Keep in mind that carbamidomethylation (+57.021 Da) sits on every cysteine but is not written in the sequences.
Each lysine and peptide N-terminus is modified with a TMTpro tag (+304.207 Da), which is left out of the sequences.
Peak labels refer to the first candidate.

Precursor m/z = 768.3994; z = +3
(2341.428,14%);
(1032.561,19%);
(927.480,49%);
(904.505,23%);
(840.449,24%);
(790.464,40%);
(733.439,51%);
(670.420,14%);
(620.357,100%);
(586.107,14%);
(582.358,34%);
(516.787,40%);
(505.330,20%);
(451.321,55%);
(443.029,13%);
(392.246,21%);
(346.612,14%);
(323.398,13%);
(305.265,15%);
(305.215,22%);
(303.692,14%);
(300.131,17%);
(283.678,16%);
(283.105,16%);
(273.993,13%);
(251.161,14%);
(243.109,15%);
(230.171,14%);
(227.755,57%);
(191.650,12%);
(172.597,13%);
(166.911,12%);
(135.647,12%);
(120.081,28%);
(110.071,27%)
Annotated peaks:
y1: 451.321
y2: 582.358
y4: 840.449
y5: 927.480
b1: 392.246
b2: 505.330
b3: 620.357
b4: 733.439
b5: 790.464
b6: 904.505
b7: 1032.561
NQ internal: 243.109
GNQ internal: 300.131
whole tag: 305.215
Top candidate: SLDIGNQMNVSEEMK
Confidence: 0.99
Molecular formula: C84[13C]14H165N21[15N]4O33S2; Precursor error: -1.3 ppm; Backbone bonds with an ion: 11 of 14; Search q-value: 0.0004; Source protein: SCY1-like protein 2 (SCYL2, Q6P3W7); Position in protein: 622-636; Protein's organism: Homo sapiens; Measured neutral mass: 2302.176 Da

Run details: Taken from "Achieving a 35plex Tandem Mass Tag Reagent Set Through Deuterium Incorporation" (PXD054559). The sample was prepared from Homo sapiens. Recorded for this sample: material: cells. Proteolysis: trypsin. The data were collected using HCD fragmentation.